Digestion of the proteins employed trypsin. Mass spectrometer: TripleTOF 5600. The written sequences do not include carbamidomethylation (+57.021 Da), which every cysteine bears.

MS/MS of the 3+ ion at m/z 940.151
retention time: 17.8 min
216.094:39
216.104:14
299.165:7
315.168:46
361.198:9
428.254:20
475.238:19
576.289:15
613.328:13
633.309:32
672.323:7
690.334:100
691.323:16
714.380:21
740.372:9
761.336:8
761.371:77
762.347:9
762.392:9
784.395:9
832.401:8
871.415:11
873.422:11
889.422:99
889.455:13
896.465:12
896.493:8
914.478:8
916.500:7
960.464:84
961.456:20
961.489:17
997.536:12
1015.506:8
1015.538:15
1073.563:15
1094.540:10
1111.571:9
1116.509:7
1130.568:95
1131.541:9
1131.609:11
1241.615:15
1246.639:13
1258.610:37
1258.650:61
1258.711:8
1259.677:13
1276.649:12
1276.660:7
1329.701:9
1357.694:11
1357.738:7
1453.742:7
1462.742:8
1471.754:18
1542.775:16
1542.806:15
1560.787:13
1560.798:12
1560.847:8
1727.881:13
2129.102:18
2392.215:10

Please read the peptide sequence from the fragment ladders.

The neutral mass calculated from the precursor m/z 940.151 and charge 3+ is 2817.431 Da.

y ions read from the C-terminal end; the starting point is water plus a proton (19.018):
y2 361.198: +342.180 = a gap that fits R + W (order open)
y3 475.238: +114.040 = N
y4 576.289: +101.051 = T
y5 633.309: +57.020 = G
y6 690.334: +57.025 = G
y7 761.371: +71.037 = A
y8 889.422: +128.051 = Q
y9 960.464: +71.042 = A
y10 1073.563: +113.099 = L/I
y11 1130.568: +57.005 = G
y12 1258.610: +128.042 = Q
y13 1357.694: +99.084 = V
y14 1471.754: +114.060 = N
y15 1542.775: +71.021 = A
MH+ minus the last y ion: 1275.66 = residues left unassigned

With a proton (1.007) as the starting point, the b ladder from the N-terminus reads:
b2 216.094: +215.087 = a gap that fits N + T, or Q + S (order open)
b3 315.168: +99.074 = V
b4 428.254: +113.086 = L/I
b6 613.328: +185.074 = a gap that fits A + N, or G + Q (order open)
b7 714.380: +101.052 = T
b9 914.478: +200.098 = a gap that fits A + E, or L/I + S, or T + V (order open)
b10 1015.538: +101.060 = T
b12 1276.649: +261.111 = a gap that fits F + N (order open)
b 1560.798: +284.149 = a gap that fits Q + R (order open)
b 2129.102: +568.304 = residues left unassigned

Reading, N- to C-terminus: <gap 215.087>VL<gap 185.074>T<gap 200.098>T<gap 261.111>ANVQGLAQAGGTN<gap 342.180> (unresolved stretches are given as masses). Each L may be isoleucine.

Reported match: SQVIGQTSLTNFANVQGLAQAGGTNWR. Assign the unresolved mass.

215.087 Da is SQ, whose residues add up to 215.091.
185.074 Da is GQ, whose residues add up to 185.080.
200.098 Da is SL, whose residues add up to 200.116.
261.111 Da is NF, whose residues add up to 261.111.
342.180 Da is WR, whose residues add up to 342.180.
Total: 2817.416 Da calculated, 2817.431 Da from the precursor.

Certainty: near certain, 99%
Interpreted peaks: b2 = 216.094, b3 = 315.168, y2 = 361.198, b4 = 428.254, y3 = 475.238, y4 = 576.289, b6 = 613.328, y5 = 633.309, y6-H2O = 672.323, y6 = 690.334, b7 = 714.380, y7 = 761.371, b8-NH3 = 784.395, y8-H2O = 871.415, y8 = 889.422, b9-H2O = 896.493, b9 = 914.478, y9 = 960.464, b10-H2O = 997.536, b10 = 1015.538, y10 = 1073.563, y21-H2O^2 = 1094.540, b11-H2O = 1111.571, y11 = 1130.568, y12-NH3 = 1241.615, y12 = 1258.610, b12-H2O = 1258.650, b12 = 1276.649, b13-H2O = 1329.701, y13 = 1357.694, y14-H2O = 1453.742, y14 = 1471.754, y15 = 1542.775, b15-H2O = 1542.806, b15 = 1560.798, b17-H2O = 1727.881, b21 = 2129.102